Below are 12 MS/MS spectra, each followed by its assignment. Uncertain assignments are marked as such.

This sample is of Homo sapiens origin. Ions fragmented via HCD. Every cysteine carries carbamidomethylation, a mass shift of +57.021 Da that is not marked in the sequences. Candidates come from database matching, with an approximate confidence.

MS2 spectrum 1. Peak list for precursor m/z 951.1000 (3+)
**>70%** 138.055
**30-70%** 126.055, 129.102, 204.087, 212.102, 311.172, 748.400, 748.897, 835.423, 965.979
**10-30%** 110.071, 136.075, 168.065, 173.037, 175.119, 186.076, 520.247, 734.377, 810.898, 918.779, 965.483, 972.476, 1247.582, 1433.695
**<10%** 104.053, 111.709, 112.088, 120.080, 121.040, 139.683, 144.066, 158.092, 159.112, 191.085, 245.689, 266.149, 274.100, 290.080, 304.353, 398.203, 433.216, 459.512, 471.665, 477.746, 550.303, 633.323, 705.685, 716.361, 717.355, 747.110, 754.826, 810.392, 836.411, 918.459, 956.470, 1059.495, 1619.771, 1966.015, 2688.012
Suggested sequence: (carb)-SRMSGECAPNVSVSVSTSHTTISGGGSR 0.90
Chemical formula: C111H187N39O45S2
Bond coverage: 11 of 27
Protein match: Keratin, type II cytoskeletal 1 (KRT1, P04264)
Taxon: Homo sapiens
Peaks accounted for: {"835.423": "y9", "311.172": "internal-PNV", "1247.582": "y13", "520.247": "y6", "175.119": "y1", "734.377": "y8", "110.071": "Imm-H", "972.476": "y10", "965.483": "y20++", "1433.695": "y15", "158.092": "y1-NH3", "716.361": "y8-H2O", "1619.771": "y17", "433.216": "y5", "717.355": "y15++", "633.323": "y7", "956.470": "y20-H2O++", "104.053": "Imm-M", "398.203": "internal-PNVS", "112.088": "Imm-R-NH3", "810.392": "y17++", "477.746": "y10-H2O++", "274.100": "internal-SGE"}

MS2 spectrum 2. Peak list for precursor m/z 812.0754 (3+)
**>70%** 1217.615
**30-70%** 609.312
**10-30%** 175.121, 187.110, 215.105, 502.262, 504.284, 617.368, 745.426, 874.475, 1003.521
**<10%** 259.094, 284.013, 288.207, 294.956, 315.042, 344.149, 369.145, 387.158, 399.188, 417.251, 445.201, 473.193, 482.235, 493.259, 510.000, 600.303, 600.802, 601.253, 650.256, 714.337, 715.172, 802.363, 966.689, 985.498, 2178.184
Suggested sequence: TELAQM(ox)QSLISNVEEQLSEIR 0.90
Chemical formula: C101H172N28O39S
Bond coverage: 8 of 20
Protein match: Keratin, type I cuticular Ha8 (KRT38, O76015)
Taxon: Homo sapiens
Peaks accounted for: {"504.284": "y4", "1003.521": "y8", "617.368": "y5", "745.426": "y6", "874.475": "y7", "175.121": "y1", "502.262": "y8++", "417.251": "y3", "288.207": "y2", "493.259": "y8-H2O++", "600.303": "y10-NH3++", "985.498": "y8-H2O", "369.145": "internal-EEQ-H2O", "387.158": "internal-EEQ"}

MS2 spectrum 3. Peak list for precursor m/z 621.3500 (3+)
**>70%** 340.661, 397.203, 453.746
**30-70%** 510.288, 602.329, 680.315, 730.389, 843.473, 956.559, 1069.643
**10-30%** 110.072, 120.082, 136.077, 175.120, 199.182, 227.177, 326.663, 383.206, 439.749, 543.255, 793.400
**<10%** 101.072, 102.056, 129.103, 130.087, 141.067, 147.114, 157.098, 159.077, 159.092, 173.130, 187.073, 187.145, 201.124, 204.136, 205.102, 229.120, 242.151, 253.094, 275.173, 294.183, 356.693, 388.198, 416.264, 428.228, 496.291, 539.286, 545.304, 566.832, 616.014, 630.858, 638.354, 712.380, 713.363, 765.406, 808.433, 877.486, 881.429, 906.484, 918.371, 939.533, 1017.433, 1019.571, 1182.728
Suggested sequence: RVGDDHLLLLQGEQLR 0.99
Chemical formula: C80H136N26O25
Bond coverage: 11 of 15
Protein match: Kallikrein-10 (KLK10, O43240)
Taxon: Homo sapiens
Peaks accounted for: {"397.203": "b7++", "340.661": "b6++", "453.746": "b8++", "843.473": "y7", "680.315": "b6", "730.389": "y6", "956.559": "y8", "602.329": "y5", "510.288": "b9++", "1069.643": "y9", "543.255": "b5", "110.072": "Imm-H", "175.120": "y1", "199.182": "internal-LL-CO", "227.177": "internal-LL", "120.082": "b2-NH3++", "793.400": "b7", "713.363": "y6-NH3", "129.103": "internal-VG-CO", "428.228": "b4", "101.072": "Imm-Q", "906.484": "b8", "416.264": "y3", "159.077": "internal-GE-CO", "1019.571": "b9", "187.073": "internal-GE", "157.098": "internal-VG", "566.832": "b10++", "712.380": "y6-H2O", "1182.728": "y10", "102.056": "Imm-E", "545.304": "y4", "765.406": "a7", "253.094": "internal-DH", "356.693": "y6-H2O++", "388.198": "b7-H2O++", "939.533": "y8-NH3", "242.151": "internal-LQ", "630.858": "b11++"}

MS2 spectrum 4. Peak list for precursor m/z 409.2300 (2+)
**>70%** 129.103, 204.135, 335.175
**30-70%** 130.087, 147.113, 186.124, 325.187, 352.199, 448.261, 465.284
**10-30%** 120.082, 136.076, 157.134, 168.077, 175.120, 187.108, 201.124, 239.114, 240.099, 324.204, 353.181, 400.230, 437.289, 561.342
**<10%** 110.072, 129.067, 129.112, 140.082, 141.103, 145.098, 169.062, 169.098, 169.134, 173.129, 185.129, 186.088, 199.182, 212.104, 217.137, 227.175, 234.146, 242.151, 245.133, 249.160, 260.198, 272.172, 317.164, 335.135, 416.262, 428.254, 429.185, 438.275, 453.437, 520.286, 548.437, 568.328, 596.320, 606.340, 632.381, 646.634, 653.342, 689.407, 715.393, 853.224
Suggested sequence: QGALLMGK 0.90
Chemical formula: C35H64N10O10S
Bond coverage: 7 of 7
Protein match: Glutamyl-tRNA(Gln) amidotransferase subunit A, mitochondrial (QRSL1, Q9H0R6)
Taxon: Homo sapiens
Peaks accounted for: {"204.135": "y2", "335.175": "y3", "129.103": "y1-H2O", "448.261": "y4", "352.199": "b4-H2O", "465.284": "b5-H2O", "147.113": "y1", "186.124": "y2-H2O", "130.087": "y1-NH3", "353.181": "b4-NH3", "400.230": "p-H2O++", "239.114": "b3-H2O", "168.077": "b2-H2O", "561.342": "y5", "157.134": "internal-AL-CO", "240.099": "b3-NH3", "187.108": "y2-NH3", "199.182": "internal-LL-CO", "129.067": "internal-GA", "169.062": "b2-NH3", "632.381": "y6", "653.342": "b7-H2O", "596.320": "b6-H2O", "242.151": "internal-GAL", "217.137": "internal-LM-CO", "689.407": "y7", "185.129": "internal-AL", "245.133": "internal-LM", "317.164": "y3-H2O", "186.088": "b2", "227.175": "internal-LL"}

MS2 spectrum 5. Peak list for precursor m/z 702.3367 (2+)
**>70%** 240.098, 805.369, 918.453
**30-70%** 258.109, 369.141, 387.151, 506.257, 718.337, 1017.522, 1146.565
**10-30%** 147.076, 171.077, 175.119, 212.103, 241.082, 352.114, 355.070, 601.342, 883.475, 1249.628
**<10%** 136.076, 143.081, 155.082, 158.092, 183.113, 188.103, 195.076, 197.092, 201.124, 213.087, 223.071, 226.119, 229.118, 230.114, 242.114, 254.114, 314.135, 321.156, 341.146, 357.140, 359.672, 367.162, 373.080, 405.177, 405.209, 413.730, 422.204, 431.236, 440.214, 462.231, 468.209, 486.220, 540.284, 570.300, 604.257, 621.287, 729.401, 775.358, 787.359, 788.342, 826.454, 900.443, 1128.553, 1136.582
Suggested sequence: Q(deam)QEVISPDTTER 0.98
Chemical formula: C57H94N16O25
Bond coverage: 9 of 11
Protein match: Collagen alpha-2(VI) chain (COL6A2, P12110)
Taxon: Homo sapiens
Peaks accounted for: {"805.369": "y7", "918.453": "y8", "240.098": "b2-H2O", "369.141": "b3-H2O", "718.337": "y6", "1146.565": "y10", "1017.522": "y9", "258.109": "b2", "506.257": "y4", "387.151": "b3", "175.119": "y1", "241.082": "b2-NH3", "201.124": "internal-IS", "468.209": "b4-H2O", "183.113": "internal-IS-H2O", "486.220": "b4", "230.114": "a2", "788.342": "y7-NH3", "229.118": "internal-EV", "621.287": "y5", "1128.553": "y10-H2O", "359.672": "y6++", "787.359": "y7-H2O", "213.087": "internal-PD", "900.443": "y8-H2O", "158.092": "y1-NH3", "314.135": "internal-PDT", "604.257": "y5-NH3", "405.209": "y3"}

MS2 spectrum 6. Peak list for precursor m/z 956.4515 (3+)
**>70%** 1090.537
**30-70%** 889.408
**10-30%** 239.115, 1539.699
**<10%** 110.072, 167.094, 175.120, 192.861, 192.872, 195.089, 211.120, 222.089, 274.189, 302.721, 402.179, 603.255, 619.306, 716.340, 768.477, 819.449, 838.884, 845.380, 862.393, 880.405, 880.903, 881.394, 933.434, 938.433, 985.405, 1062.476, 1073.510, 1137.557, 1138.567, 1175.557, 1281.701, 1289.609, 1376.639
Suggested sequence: (ac)-YNPEPPPPRTHYSNIEANESEEVR 0.99
Chemical formula: C124H183N35O44
Bond coverage: 12 of 23
Protein match: Calpain small subunit 1 (CAPNS1, P04632)
Taxon: Homo sapiens
Peaks accounted for: {"1090.537": "b9", "889.408": "y15++", "239.115": "internal-TH", "1539.699": "y13", "1376.639": "y12", "402.179": "internal-THY", "1062.476": "y9", "175.120": "y1", "880.903": "y15-NH3++", "933.434": "y8", "1289.609": "y11", "880.405": "y15-H2O++", "838.884": "y14++", "1175.557": "y10", "619.306": "y5", "110.072": "Imm-H", "862.393": "y7", "211.120": "internal-TH-CO", "1073.510": "b9-NH3", "274.189": "y2"}

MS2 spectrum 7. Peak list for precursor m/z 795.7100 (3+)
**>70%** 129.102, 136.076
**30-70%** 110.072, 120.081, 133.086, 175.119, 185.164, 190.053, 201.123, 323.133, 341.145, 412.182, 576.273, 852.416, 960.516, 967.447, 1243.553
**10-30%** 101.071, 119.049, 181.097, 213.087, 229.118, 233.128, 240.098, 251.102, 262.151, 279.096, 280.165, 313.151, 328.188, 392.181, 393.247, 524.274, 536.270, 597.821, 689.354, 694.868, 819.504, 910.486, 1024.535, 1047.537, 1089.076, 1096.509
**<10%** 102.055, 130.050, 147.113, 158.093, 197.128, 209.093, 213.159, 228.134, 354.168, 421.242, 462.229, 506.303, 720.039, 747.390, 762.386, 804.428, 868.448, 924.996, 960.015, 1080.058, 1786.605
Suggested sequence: (pyro)-QPVIDYIDSKFEDYLNAESR 0.99
Chemical formula: C107H157N25O37
Bond coverage: 11 of 19
Protein match: Septin-7 (SEPTIN7, Q16181)
Taxon: Homo sapiens
Peaks accounted for: {"136.076": "Imm-Y", "120.081": "Imm-F", "1243.553": "y10", "852.416": "y7", "576.273": "y5", "967.447": "y8", "175.119": "y1", "689.354": "y6", "262.151": "y2", "536.270": "b5", "101.071": "Imm-Q", "280.165": "a3", "181.097": "a2", "328.188": "internal-VID", "393.247": "a4", "392.181": "internal-IDY", "209.093": "b2", "102.055": "Imm-E", "462.229": "y4", "421.242": "b4", "158.093": "y1-NH3"}

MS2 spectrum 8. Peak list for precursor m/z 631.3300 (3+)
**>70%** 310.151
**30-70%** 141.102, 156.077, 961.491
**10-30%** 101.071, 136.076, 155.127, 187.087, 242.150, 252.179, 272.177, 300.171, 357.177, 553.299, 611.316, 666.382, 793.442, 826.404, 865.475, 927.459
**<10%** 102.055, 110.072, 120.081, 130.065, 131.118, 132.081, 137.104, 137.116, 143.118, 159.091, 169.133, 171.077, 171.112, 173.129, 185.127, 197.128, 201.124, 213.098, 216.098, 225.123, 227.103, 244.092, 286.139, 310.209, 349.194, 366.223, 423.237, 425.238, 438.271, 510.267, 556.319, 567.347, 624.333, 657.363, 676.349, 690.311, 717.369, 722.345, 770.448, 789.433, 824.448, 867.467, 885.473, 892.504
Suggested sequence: IQDPVLQ(deam)AVTSQTSLPGH 0.60; IQDPVLQAVTSQTSLPGH with an M+1 precursor 0.40
Protein match: tRNA (guanine-N(7)-)-methyltransferase (METTL1, Q9UBP6)
Taxon: Homo sapiens
Peaks accounted for under the best match: {"310.151": "y3", "156.077": "y1", "242.150": "b2", "553.299": "b5", "101.071": "Imm-Q", "927.459": "y9", "666.382": "b6", "611.316": "y6", "357.177": "b3", "826.404": "y8", "201.124": "internal-VT", "213.098": "y2", "216.098": "internal-SQ", "110.072": "Imm-H", "197.128": "internal-PV", "510.267": "y5", "169.133": "internal-PV-CO", "423.237": "y4", "225.123": "b2-NH3", "722.345": "y7-NH3", "173.129": "internal-VT-CO", "244.092": "internal-QD", "143.118": "internal-AV-CO", "425.238": "internal-DPVL", "171.112": "internal-AV"}

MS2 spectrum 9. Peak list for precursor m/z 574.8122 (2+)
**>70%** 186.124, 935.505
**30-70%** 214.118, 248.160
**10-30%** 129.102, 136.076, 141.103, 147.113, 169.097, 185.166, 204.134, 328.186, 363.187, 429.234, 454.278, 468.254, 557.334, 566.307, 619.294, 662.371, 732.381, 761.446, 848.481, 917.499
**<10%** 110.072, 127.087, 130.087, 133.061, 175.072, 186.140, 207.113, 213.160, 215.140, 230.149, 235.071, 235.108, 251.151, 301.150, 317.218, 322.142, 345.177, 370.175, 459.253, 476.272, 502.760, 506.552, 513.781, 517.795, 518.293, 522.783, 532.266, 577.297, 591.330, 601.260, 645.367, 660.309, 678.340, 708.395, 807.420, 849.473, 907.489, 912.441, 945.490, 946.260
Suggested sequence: NVSSVAHHIGK 0.99
Chemical formula: C49H81N17O15
Bond coverage: 10 of 10
Protein match: Retinol dehydrogenase 12 (RDH12, Q96NR8)
Taxon: Homo sapiens
Peaks accounted for: {"186.124": "a2", "935.505": "y9", "214.118": "b2", "468.254": "y9++", "204.134": "y2", "129.102": "y1-H2O", "662.371": "y6", "848.481": "y8", "147.113": "y1", "454.278": "y4", "566.307": "p-NH3++", "761.446": "y7", "917.499": "y9-H2O", "591.330": "y5", "945.490": "b9", "459.253": "y9-H2O++", "301.150": "b3", "345.177": "internal-SSVA", "518.293": "y10++ 13C", "370.175": "b4-H2O", "110.072": "Imm-H", "130.087": "y1-NH3", "317.218": "y3", "517.795": "y10++", "175.072": "internal-SS", "251.151": "internal-HI"}

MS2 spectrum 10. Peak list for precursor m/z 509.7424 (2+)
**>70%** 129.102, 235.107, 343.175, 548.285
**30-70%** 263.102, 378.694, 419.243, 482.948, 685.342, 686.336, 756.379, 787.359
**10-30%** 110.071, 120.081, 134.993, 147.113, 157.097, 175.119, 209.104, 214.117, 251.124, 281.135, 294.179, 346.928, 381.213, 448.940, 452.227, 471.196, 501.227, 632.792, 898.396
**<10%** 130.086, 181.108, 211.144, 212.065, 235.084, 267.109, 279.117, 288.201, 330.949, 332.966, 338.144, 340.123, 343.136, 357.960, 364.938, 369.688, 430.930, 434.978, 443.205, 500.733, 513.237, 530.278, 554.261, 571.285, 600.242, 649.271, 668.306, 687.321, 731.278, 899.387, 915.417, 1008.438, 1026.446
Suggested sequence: DFAHEMIR 0.99
Chemical formula: C44H67N13O13S
Bond coverage: 7 of 7
Protein match: Kinesin-like protein KIF9 (KIF9, Q9HAQ2)
Taxon: Homo sapiens
Peaks accounted for: {"235.107": "a2", "343.175": "y5++", "548.285": "y4", "685.342": "y5", "756.379": "y6", "378.694": "y6++", "263.102": "b2", "419.243": "y3", "110.071": "Imm-H", "120.081": "Imm-F", "175.119": "y1", "452.227": "y7++", "209.104": "internal-AH", "501.227": "p-NH3++", "471.196": "b4", "600.242": "b5", "731.278": "b6", "288.201": "y2", "500.733": "p-H2O++", "267.109": "internal-HE", "181.108": "internal-AH-CO", "338.144": "internal-AHE", "369.688": "y6-H2O++", "530.278": "y4-H2O", "443.205": "a4"}

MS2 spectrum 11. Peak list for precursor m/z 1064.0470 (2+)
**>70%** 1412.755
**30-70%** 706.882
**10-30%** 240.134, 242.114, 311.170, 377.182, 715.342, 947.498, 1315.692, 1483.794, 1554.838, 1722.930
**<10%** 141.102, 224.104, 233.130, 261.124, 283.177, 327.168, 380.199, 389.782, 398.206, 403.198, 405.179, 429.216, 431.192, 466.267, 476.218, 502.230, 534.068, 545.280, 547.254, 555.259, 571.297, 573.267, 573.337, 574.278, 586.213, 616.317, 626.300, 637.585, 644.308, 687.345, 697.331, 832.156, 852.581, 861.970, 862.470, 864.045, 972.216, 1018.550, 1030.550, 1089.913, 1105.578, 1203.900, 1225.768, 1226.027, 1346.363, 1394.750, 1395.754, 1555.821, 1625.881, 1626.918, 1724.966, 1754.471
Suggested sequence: SGPYPAAAPPLSAPNYPTISR 0.99
Chemical formula: C97H147N25O29
Bond coverage: 10 of 20
Protein match: Fibulin-5 (FBLN5, Q9UBX5)
Taxon: Homo sapiens
Peaks accounted for: {"1412.755": "y13", "706.882": "y13++", "1722.930": "y17", "1483.794": "y14", "715.342": "b8", "377.182": "a4", "311.170": "internal-PAAA", "1554.838": "y15", "240.134": "internal-PAA", "242.114": "b3", "947.498": "y8", "1315.692": "y12", "233.130": "internal-PY-CO", "697.331": "b8-H2O", "687.345": "a8", "644.308": "b7", "573.337": "y5", "1625.881": "y16", "862.470": "y17++ 13C", "1105.578": "y10", "405.179": "b4", "502.230": "b5", "555.259": "b6-H2O", "861.970": "y17++", "429.216": "internal-PYPA", "1395.754": "y13-H2O 13C", "466.267": "internal-PPLSA", "573.267": "b6", "224.104": "b3-H2O", "403.198": "internal-YPAA", "1394.750": "y13-H2O", "626.300": "b7-H2O", "261.124": "internal-PY", "476.218": "internal-NYPT"}

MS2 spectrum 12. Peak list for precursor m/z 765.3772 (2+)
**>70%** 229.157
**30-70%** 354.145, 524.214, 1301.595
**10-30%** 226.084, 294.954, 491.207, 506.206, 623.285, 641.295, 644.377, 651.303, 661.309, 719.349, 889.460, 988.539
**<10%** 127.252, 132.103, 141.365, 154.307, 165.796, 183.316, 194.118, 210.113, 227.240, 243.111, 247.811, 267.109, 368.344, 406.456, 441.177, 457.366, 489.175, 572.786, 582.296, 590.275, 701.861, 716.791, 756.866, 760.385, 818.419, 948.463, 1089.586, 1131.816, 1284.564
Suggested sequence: (pyro)-QNQSTVAVHSHEPL 0.99
Chemical formula: C65H100N20O23
Bond coverage: 10 of 13
Protein match: Basic helix-loop-helix ARNT-like protein 2 (BMAL2, Q8WYA1)
Taxon: Homo sapiens
Peaks accounted for: {"229.157": "y2", "354.145": "b3", "1301.595": "b12", "524.214": "b5-H2O", "623.285": "b6-H2O", "889.460": "y8", "719.349": "y6", "988.539": "y9", "491.207": "internal-HSHE", "226.084": "b2", "651.303": "b12++", "641.295": "b6", "243.111": "internal-NQ", "756.866": "p-NH3++", "1284.564": "b12-NH3", "818.419": "y7", "582.296": "y5", "1089.586": "y10", "441.177": "b4", "948.463": "b9", "267.109": "internal-HE", "132.103": "y1"}